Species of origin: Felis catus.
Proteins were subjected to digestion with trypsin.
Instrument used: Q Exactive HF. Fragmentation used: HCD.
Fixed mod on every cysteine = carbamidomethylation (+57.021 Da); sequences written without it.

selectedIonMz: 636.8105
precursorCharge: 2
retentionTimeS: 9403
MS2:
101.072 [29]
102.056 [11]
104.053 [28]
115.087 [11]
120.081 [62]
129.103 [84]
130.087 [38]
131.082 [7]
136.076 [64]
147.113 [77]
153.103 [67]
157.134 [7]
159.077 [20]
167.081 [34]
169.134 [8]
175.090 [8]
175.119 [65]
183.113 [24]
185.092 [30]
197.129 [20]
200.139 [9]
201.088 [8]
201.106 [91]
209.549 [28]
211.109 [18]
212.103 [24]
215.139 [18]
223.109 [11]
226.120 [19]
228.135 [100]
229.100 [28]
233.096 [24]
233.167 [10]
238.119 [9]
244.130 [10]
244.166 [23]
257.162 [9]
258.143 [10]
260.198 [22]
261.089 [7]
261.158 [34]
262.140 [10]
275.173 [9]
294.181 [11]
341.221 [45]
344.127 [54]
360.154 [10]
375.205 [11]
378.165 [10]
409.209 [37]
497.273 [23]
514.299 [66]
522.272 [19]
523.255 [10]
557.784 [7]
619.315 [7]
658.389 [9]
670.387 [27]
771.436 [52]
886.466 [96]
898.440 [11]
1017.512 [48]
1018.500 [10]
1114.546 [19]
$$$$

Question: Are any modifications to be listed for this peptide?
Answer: Modifications to report: none.

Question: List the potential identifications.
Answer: GTPMDTGVPLER, near certain, 99%

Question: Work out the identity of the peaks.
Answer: imm E 102.056, imm M 104.053, a2 131.082, b2 159.077, y1 175.119, a3 228.135, b3-H2O 238.119, internal TGV 258.143, internal PMD 344.127, y4-NH3 497.273, y4 514.299, y10++ 557.784, y6 670.387, y7 771.436, y8 886.466, y9 1017.512, y10 1114.546

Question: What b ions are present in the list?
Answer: b2.

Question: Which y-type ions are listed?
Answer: y1, y4, y6, y7, y8, y9 and y10.

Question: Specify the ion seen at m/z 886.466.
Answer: m/z 886.466 is y8: the last 8 residues (DTGVPLER), charge 1+.